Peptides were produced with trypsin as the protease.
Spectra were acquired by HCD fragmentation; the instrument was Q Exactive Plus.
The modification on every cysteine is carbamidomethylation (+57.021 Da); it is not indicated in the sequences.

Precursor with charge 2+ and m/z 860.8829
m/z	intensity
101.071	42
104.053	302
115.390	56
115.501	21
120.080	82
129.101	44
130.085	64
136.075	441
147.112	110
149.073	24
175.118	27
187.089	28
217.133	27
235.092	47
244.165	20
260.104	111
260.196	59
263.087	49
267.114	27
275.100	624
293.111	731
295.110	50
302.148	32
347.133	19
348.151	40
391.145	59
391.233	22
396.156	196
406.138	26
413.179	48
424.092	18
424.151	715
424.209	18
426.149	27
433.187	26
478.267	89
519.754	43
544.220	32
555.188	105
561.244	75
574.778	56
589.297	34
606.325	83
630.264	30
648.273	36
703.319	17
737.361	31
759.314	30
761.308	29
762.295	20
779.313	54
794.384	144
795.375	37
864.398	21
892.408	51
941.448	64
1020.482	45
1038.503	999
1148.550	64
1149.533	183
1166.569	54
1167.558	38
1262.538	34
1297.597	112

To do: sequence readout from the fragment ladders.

A precursor at m/z 860.8829 with charge 2+ means a neutral mass of 1719.751 Da.

Take water plus a proton (19.018) as the start and read the y series from the C-terminus:
y1 147.112: +128.094 = K
y2 260.196: +113.084 = L/I
y3 391.233: +131.037 = M
y4 478.267: +87.034 = S
y5 606.325: +128.058 = Q
y6 737.361: +131.036 = M
y7 794.384: +57.023 = G
y8 941.448: +147.064 = F
y9 1038.503: +97.055 = P
y10 1166.569: +128.066 = Q
y11 1297.597: +131.028 = M
Mass difference, last y ion to MH+: 423.16 = a stretch that the mass alone does not identify

b fragments, read from the N-terminus, starting with one proton (1.007):
b2 293.111: +292.104 = tentatively E + Y, order unknown
b3 424.151: +131.040 = M
b4 555.188: +131.037 = M

What the steps support is <gap 292.104>MMQPFGMQSMLK; they leave the rest open. L is written for L/I.

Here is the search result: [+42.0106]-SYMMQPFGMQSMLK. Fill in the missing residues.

292.104 Da is [+42.0106]-SY, whose residues add up to 292.106.
Its calculated mass is 1719.749 Da, and the precursor gives 1719.751.

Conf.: 0.99
Interpreted peaks:
147.112 y1 +K
260.196 y2 +L
391.233 y3 +M
478.267 y4 +S
606.325 y5 +Q
737.361 y6 +M
794.384 y7 +G
941.448 y8 +F
1038.503 y9 +P
519.754 y9++
1166.569 y10 +Q
1297.597 y11 +M
293.111 b2 +[+42.0106]-SY
424.151 b3 +M
555.188 b4 +M
129.101 y1-H2O
130.085 y1-NH3
589.297 y5-NH3
1020.482 y9-H2O
1148.550 y10-H2O
1149.533 y10-NH3
574.778 y10-H2O++
275.100 b2-H2O
406.138 b3-H2O
762.295 b6-H2O
396.156 a3
235.092 int. MM-CO
260.104 int. MQ
263.087 int. MM
267.114 int. YM-CO
295.110 int. YM
302.148 int. PFG
347.133 int. MQS
391.145 int. MMQ
426.149 int. YMM
433.187 int. PFGM
561.244 int. PFGMQ
648.273 int. PFGMQS
101.071 imm(Q)
104.053 imm(M)
120.080 imm(F)
136.075 imm(Y)